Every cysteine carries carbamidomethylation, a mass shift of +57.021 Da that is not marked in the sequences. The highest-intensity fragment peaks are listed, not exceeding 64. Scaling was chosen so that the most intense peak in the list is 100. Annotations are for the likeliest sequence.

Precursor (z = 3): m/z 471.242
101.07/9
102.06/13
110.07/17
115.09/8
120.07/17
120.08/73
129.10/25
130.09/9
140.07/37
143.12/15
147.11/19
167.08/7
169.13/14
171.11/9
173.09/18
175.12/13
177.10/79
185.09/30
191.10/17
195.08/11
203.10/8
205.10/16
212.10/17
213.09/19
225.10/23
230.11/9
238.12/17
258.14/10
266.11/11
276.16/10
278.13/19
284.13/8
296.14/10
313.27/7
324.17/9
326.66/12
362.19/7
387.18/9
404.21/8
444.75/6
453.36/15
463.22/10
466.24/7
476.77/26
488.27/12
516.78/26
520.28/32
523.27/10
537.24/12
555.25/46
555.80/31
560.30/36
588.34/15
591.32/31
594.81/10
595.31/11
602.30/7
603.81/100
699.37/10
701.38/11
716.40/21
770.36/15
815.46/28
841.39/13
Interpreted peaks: 147.11: y1 +K; 276.16: y2 +E; 404.21: y3 +Q; 588.34: y5 +AL; 716.40: y6 +Q; 815.46: y7 +V; 476.77: y8++ +H; 520.28: y9++ +S; 555.80: y10++ +A; 591.32: y11++ +A; 129.10: y1-H2O; 130.09: y1-NH3; 258.14: y2-H2O; 387.18: y3-NH3; 699.37: y6-NH3; 213.09: b2-H2O; 284.13: b3-H2O; 102.06: a1; 203.10: a2; 212.10: int(AAS-H2O); 230.11: int(AAS); 296.14: int(ASH); 324.17: int(SHV); 101.07: Q immonium; 110.07: H immonium
Interpretation: ETAASHVQALQEK (90%)
Modified residues: none; Formula: C59H98N18O22; Matched intensity: 33%; Bonds covered: 10 of 12; From protein: Cell division protein FtsZ (ftsZ, A0AAW9CXW0); Residues: 370-382; Measured neutral mass: 1410.704 Da; Residues whose order the peaks leave open: E1-T2, A9-L10

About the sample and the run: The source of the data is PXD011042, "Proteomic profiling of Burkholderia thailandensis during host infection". Organisms in this study: Homo sapiens and Burkholderia thailandensis. Sample details: extract: total lysate (input); fraction: gel band 9. Peptides were produced with trypsin as the protease. Which instrument? Q Exactive.